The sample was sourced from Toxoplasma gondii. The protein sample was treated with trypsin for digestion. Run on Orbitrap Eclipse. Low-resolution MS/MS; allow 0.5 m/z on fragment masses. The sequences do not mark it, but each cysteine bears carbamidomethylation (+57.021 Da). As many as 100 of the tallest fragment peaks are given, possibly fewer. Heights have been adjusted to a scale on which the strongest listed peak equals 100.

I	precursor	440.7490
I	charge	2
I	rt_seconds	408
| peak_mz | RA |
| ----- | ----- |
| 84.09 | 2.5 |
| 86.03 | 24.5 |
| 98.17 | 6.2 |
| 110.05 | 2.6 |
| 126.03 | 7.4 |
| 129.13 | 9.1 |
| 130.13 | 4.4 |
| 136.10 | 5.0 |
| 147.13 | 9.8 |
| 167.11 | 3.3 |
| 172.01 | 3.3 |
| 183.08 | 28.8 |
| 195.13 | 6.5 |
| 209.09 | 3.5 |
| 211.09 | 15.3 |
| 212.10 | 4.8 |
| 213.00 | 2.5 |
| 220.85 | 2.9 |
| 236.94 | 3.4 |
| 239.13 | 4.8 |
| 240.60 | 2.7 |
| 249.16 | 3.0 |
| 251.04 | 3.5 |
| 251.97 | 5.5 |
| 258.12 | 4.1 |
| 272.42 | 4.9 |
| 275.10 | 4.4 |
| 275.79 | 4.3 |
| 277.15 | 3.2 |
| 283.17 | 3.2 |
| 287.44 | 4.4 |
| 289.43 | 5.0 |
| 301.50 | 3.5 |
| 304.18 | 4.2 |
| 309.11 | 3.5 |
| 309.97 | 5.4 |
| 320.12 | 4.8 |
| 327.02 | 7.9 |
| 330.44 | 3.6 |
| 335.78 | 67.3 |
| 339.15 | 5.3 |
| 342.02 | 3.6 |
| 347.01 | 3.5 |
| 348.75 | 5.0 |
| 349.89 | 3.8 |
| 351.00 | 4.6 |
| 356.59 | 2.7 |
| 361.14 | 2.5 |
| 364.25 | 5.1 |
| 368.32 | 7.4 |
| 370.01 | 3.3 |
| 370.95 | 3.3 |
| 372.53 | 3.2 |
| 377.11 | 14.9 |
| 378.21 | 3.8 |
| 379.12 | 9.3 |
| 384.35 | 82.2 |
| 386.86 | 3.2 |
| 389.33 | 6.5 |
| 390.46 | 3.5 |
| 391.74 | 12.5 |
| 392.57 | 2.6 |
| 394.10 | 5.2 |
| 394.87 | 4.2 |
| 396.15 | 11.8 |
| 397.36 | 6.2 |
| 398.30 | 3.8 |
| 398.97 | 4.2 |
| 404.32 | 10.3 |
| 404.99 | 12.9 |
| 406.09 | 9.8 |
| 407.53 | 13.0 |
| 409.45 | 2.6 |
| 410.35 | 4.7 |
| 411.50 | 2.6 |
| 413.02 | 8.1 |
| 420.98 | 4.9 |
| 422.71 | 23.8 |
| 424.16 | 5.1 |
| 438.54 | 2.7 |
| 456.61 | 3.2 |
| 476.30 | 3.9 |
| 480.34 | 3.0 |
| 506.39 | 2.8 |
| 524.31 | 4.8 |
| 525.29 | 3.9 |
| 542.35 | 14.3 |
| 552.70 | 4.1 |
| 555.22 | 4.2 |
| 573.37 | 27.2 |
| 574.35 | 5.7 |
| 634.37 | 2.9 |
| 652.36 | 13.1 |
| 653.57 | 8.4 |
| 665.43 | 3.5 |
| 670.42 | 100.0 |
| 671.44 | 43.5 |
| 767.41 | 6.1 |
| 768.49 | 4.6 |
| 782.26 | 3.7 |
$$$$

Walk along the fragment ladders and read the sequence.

Charge 2+ and m/z 440.7490 put the neutral mass of the precursor at 879.483 Da.

y series, C-terminal end first, starting from the mass of water plus a proton (19.018):
y1 147.13: +128.11 = K/Q
y2 275.10: +127.97 = K/Q
y4 476.30: +201.20 = a gap consistent with N + S
y5 573.37: +97.07 = P
y6 670.42: +97.05 = P
y7 767.41: +96.99 = P
Between the last y ion and the whole peptide (MH+): 113.08 = L/I

Putting the steps together: LPPP(201.20 Da)(K/Q)(K/Q). This is not a full sequence. Each L may be isoleucine.

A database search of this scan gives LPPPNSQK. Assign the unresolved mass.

201.20 Da is NS, whose residues add up to 201.075.
The peptide's calculated mass is 879.481 Da.

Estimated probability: 98%
Fragment annotation: 670.42 y6 | 384.35 y7++ | 335.78 y6++ | 671.44 y6 iso1 | 183.08 a2 | 573.37 y5 | 211.09 b2 | 652.36 y6-H2O | 147.13 y1 | 129.13 y1-H2O | 767.41 y7 | 574.35 y5 iso1 | 275.10 y2 | 476.30 y4